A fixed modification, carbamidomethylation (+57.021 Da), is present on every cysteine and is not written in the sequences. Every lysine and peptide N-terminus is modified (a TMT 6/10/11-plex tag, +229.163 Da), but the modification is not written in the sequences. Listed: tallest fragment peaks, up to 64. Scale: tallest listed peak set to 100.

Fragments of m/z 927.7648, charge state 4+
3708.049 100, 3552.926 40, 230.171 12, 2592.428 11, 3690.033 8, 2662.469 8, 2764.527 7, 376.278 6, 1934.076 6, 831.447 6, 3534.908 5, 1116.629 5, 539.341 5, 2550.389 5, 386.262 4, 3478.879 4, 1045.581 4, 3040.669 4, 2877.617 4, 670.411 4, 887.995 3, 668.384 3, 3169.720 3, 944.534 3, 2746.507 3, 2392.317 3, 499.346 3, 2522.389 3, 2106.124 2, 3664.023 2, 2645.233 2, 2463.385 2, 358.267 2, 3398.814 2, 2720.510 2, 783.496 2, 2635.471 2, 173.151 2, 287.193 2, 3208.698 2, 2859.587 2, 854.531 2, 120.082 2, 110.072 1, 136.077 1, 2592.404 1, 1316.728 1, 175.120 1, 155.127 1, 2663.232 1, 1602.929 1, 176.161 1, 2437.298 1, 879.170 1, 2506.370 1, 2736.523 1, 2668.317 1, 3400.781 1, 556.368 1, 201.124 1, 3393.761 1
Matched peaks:
376.278: y(1) +K
539.341: y(2) +Y
668.384: y(3) +E
831.447: y(4) +Y
944.534: y(5) +L
1045.581: y(6) +T
1316.728: y(9) +GTI
1934.076: y(12) +MKE
2106.124: y(14) +GD
2463.385: y(15) +K
2592.428: y(16) +E
287.193: b(1) +G
386.262: b(2) +V
499.346: b(3) +I
556.368: b(4) +G
670.411: b(5) +N
783.496: b(6) +I
854.531: b(7) +A
1116.629: b(9) +FD
1602.929: b(11) +EK
887.995: b(13)++ +GD
2392.317: b(16) +MKE
2550.389: b(18) +GT
2764.527: b(20) +IT
2877.617: b(21) +L
3040.669: b(22) +Y
3169.720: b(23) +E
2746.507: b(20)-H2O
2859.587: b(21)-H2O
358.267: a(2)
2522.389: a(18)
2736.523: a(20)
3708.049: p
120.082: immonium F
136.077: immonium Y
230.171: cleaved tag
ID: GVIGNIAFDEKGDMKEGTITLYEYK
Chance of being right: 0.99
Runners-up: none in contention
PTMs: only the fixed ones
Molecular formula: C157[13C]16H275N33[15N]4O49S
Precursor mass error: -0.1 ppm
Backbone bonds with an ion: 19 of 24
Protein: ABC-type transporter, periplasmic component: HAAT family (livK2, Q0K7B6)
Position in protein: 364-388
Species: Cupriavidus necator
Observed mass: 3707.030 Da
Order not fixed by the main ion series: F8-D9, G12-D13, M14-E16, G17-T18

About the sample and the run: The material is from Cupriavidus necator H16. Sample conditions: strain: H16; material: cells. The peptides result from digestion with trypsin. The instrument in this experiment was Q Exactive. Fragments with a clear isotope pattern were recalculated as singly charged ions.